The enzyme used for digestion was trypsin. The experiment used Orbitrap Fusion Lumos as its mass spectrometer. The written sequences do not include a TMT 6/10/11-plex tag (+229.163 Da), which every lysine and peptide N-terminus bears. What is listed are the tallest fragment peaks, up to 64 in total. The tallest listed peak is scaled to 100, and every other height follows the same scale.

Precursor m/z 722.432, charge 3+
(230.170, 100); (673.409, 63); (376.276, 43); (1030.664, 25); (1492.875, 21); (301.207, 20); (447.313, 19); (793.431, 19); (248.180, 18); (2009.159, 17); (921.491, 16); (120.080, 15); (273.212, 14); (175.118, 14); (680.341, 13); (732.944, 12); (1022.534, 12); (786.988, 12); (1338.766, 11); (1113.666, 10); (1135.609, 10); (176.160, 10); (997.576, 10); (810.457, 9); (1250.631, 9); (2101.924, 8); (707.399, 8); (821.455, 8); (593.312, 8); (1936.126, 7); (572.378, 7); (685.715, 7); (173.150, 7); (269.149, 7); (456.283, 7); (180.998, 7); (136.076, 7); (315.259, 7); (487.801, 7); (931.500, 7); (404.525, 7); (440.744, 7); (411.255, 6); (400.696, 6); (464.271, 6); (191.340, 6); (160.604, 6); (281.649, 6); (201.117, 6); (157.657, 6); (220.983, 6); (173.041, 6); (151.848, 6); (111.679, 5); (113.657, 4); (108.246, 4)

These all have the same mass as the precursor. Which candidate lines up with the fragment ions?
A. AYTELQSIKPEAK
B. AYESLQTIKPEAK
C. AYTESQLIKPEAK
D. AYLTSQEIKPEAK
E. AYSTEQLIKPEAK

Chosen: B (AYESLQTIKPEAK). In terms of matched b and y ions, the counts are 10 for A, 15 for B, 10 for C, 10 for D and 10 for E.

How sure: near certain, 99%
Marked peaks: Imm-Y = 136.076, tag ion = 230.170, a1 = 273.212, b1 = 301.207, y1 = 376.276, y2 = 447.313, int. LQTI = 456.283, b2 = 464.271, y6^2 = 572.378, b3 = 593.312, y4 = 673.409, b4 = 680.341, y10^2 = 786.988, b5 = 793.431, b6 = 921.491, b7 = 1022.534, y5 = 1030.664, b8 = 1135.609, b9 = 1492.875